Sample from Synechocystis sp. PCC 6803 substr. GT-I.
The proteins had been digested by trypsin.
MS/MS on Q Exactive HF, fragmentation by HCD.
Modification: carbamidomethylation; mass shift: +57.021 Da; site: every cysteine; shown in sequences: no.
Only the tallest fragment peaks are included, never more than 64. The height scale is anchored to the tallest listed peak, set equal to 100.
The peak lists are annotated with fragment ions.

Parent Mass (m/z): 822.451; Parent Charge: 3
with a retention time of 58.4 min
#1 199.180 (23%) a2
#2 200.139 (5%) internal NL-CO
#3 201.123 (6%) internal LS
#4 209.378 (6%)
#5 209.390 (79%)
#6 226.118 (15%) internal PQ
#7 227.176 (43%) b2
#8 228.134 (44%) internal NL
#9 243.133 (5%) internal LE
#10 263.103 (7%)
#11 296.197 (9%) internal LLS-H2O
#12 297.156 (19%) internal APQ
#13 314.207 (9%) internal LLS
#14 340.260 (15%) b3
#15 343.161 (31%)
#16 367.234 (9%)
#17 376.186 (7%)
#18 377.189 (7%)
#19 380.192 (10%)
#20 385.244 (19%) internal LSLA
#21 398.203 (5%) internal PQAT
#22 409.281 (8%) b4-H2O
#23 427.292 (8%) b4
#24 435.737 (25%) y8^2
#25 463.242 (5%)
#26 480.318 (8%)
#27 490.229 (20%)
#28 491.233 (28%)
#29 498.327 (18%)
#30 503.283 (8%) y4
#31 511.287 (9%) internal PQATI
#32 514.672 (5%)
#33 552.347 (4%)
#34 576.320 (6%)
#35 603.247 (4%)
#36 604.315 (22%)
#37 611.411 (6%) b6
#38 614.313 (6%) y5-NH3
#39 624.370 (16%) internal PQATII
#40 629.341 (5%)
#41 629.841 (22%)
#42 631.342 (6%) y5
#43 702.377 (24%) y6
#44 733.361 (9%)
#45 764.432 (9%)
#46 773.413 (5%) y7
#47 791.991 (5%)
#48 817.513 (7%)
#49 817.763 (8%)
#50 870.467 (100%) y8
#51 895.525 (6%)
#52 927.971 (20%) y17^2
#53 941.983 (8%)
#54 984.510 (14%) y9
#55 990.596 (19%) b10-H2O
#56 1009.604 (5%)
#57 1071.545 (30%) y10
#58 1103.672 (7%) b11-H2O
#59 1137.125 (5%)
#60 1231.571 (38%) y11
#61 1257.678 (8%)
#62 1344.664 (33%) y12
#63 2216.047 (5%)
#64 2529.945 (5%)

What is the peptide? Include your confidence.
LLLSLAPQATIICSNPAAQNLEK
Est. probability: 0.90
Other candidates: LLLSALPQATIICSNPAAQNLEK (0.10)
The order of two neighbouring residues is in doubt.

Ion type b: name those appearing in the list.
b2, b3, b4 and b6.

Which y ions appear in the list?
y4, y5, y6, y7, y8, y9, y10, y11, y12 and y17.